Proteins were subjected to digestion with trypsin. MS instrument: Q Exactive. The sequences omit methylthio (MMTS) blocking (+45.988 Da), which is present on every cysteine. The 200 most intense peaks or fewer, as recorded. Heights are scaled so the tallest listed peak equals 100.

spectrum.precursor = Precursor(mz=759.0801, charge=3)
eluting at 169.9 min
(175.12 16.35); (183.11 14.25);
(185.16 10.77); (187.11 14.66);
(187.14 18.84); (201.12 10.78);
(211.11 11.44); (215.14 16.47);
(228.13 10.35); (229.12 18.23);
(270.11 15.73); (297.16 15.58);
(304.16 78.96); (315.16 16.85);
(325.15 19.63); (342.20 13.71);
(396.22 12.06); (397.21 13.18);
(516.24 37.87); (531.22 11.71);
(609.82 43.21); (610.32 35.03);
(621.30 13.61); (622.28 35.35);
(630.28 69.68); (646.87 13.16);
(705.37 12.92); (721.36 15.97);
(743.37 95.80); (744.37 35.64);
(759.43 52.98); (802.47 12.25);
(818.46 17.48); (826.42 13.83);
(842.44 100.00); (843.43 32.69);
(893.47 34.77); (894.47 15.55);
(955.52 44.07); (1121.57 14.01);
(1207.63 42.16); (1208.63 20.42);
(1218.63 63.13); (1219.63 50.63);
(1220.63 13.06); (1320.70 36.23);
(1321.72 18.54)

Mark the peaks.
175.12 (y1 +R) | 304.16 (y2 +E) | 516.24 (y4 +PD) | 630.28 (y5 +N) | 743.37 (y6 +L) | 842.44 (y7 +V) | 955.52 (y8 +L) | 229.12 (b2 +ID) | 893.47 (b8) | 1207.63 (b11 +ISN) | 1320.70 (b12 +L) | 211.11 (b2-H2O) | 201.12 (a2) | 187.11 (int SV) | 228.13 (int NL) | 297.16 (int ISN-H2O) | 315.16 (int ISN) | 744.37 (y6+i) | 894.47 (b8+i) | 1208.63 (b11+i)

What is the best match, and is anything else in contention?
IDDSVLHLISNLLVLNPDER (prob. 99%)

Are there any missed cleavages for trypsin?
None were missed.

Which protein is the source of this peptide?
DNA damage response protein kinase DUN1 (DUN1, P39009), residues 449 to 468.

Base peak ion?
The m/z 842.44 peak is y7, meaning the last 7 residues (VLNPDER), charge 1+.